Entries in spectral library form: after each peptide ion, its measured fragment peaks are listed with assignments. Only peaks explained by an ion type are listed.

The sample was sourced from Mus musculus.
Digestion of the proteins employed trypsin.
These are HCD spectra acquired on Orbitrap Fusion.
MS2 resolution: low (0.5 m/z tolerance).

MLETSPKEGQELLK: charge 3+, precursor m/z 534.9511
[129.1, 65.7] (y1-H2O)
[147.0, 29.0] (y1)
[217.1, 100.0] (a2)
[243.2, 19.2] (y2-NH3)
[245.1, 18.4] (b2)
[260.3, 21.5] (y2)
[374.2, 6.3] (b3)
[472.7, 19.1] (y8++)
[521.4, 81.9] (y9++)
[615.4, 27.1] (y11++)
[671.1, 49.8] (y12-H2O++)
[680.0, 61.3] (y12++)
[736.6, 66.0] (y13++)
[816.5, 22.0] (y7)
[944.6, 5.1] (y8)
[1041.6, 23.5] (y9)
[1042.6, 12.1] (y9 iso1)
[1128.7, 4.6] (y10)
[1229.8, 3.5] (y11)
[1325.7, 4.4] (b12-H2O)
Probability: 0.99

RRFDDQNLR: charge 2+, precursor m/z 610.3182
[129.2, 2.8] (a1)
[157.2, 2.4] (y1-H2O)
[175.1, 4.4] (y1)
[530.4, 11.4] (y4)
[532.5, 10.3] (y8++)
[575.4, 10.1] (b4)
[601.7, 100.0] (parent-H2O++)
[645.3, 11.4] (y5)
[800.4, 3.4] (b6-H2O)
[1063.5, 2.0] (y8)
[1064.5, 1.1] (y8 iso1)
Probability: 0.99

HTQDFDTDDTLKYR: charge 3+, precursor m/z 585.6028
[136.1, 7.0] (Y immonium)
[175.1, 8.8] (y1)
[239.2, 10.3] (b2)
[338.3, 9.6] (y2)
[340.8, 18.5] (y5++)
[398.3, 13.8] (y6++)
[466.3, 17.1] (y3)
[482.2, 7.7] (b4)
[497.3, 7.4] (y8-H2O++)
[579.5, 100.0] (y4)
[680.4, 10.8] (y5)
[744.3, 10.3] (b6)
[795.5, 9.6] (y6)
[800.5, 6.2] (y13-H2O++)
[809.3, 8.8] (y13++)
[910.4, 6.6] (y7)
[911.5, 4.1] (y7 iso1)
[942.3, 10.7] (b8-H2O)
[943.4, 7.0] (b8-H2O iso1)
[960.3, 4.2] (b8)
[1011.4, 5.0] (y8)
[1075.4, 3.7] (b9)
[1126.5, 3.7] (y9)
[1158.5, 1.7] (b10-H2O)
[1176.5, 1.9] (b10)
[1388.6, 2.4] (y11)
[1389.6, 1.9] (y11 iso1)
Probability: 0.99